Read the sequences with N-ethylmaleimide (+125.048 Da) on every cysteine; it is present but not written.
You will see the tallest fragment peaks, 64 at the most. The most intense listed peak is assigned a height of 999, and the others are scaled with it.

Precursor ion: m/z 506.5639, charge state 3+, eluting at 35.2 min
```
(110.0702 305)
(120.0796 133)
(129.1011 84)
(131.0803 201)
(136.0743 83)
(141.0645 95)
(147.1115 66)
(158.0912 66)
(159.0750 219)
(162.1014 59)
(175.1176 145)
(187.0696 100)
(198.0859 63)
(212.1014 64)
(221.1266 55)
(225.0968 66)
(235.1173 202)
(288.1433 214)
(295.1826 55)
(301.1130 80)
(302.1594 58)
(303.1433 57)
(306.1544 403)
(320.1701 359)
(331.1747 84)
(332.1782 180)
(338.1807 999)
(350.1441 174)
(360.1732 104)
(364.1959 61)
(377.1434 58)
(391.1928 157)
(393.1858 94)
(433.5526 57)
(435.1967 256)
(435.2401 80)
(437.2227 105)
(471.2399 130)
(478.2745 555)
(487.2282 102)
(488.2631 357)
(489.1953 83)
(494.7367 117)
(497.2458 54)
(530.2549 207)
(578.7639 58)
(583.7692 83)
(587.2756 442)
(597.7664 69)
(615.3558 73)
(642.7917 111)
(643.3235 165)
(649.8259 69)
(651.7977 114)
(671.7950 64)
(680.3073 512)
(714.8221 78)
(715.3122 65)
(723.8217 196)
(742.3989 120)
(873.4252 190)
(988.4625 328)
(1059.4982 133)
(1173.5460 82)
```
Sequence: ASGENADMVRPSHF, almost certain
Elemental formula: C63H96N20O22S; Calculated mass: 1516.6729 Da; Cleavages seen: 11 of 13
Peak annotations:
303.1433 → y2 +HF
487.2282 → y4 +PS
643.3235 → y5 +R
742.3989 → y6 +V
873.4252 → y7 +M
437.2227 → y7^2
988.4625 → y8 +D
494.7367 → y8^2
1059.4982 → y9 +A
530.2549 → y9^2
1173.5460 → y10 +N
587.2756 → y10^2
651.7977 → y11^2 +E
680.3073 → y12^2 +G
723.8217 → y13^2 +S
159.0750 → b2 +AS
578.7639 → y10-NH3^2
642.7917 → y11-H2O^2
671.7950 → y12-NH3^2
714.8221 → y13-H2O^2
715.3122 → y13-NH3^2
141.0645 → b2-H2O
198.0859 → b3-H2O
131.0803 → a2
187.0696 → int(GE)
225.0968 → int(SH)
301.1130 → int(GEN)
110.0702 → imm H
120.0796 → imm F

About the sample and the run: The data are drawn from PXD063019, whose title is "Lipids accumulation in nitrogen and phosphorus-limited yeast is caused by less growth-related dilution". Species listed for the study: Yarrowia lipolytica and Rhodotorula toruloides. Sample details: strain: IFO0880; material: cells; method: label-free data-dependent acquisition, Orbitrap Fusion Lumos. The digestion used trypsin. The fragments were produced by HCD.